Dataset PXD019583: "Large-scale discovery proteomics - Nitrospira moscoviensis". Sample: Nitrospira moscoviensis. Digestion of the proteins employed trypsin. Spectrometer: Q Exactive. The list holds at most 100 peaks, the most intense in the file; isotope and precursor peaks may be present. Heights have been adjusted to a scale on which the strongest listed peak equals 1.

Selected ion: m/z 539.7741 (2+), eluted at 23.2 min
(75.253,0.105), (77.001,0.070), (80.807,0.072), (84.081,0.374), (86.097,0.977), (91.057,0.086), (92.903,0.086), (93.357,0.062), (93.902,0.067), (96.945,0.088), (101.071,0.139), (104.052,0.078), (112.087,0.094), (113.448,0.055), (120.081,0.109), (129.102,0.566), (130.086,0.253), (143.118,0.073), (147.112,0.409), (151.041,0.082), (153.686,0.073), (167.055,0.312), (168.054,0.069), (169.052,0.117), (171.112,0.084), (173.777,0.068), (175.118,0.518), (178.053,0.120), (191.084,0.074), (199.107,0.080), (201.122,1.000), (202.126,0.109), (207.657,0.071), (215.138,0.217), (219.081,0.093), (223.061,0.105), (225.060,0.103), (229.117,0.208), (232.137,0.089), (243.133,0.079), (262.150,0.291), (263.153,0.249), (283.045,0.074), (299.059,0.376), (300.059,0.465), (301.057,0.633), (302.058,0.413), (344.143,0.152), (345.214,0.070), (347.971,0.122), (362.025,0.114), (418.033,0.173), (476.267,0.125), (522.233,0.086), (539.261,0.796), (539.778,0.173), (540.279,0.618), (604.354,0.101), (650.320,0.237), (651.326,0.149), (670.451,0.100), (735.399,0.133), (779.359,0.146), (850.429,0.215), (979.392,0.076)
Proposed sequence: DLDMKETVK
Est. probability: 98%
Runners-up: none close
Modified residues: none
Chemical formula: C45H79N11O17S
Theoretical neutral mass: 1077.5376 Da
Precursor mass error: -3.7 ppm
Explained intensity: 34%
Cleavages seen: 4 of 8
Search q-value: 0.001
Protein: Pup deamidase/depupylase (dop, A0A0K2GGI6)
Location: 295-303
Residues the ladder does not order: D1-L2, M4-K5, E6-V8
Assigned peaks:
y1	147.11
y4	476.27
y6	735.40
y7	850.43
b2	229.12
b3	344.14
y1-H2O	129.10
y1-NH3	130.09
a2	201.12
immonium K-NH3	84.08
immonium L/I	86.10
immonium M	104.05
a2 13C	202.13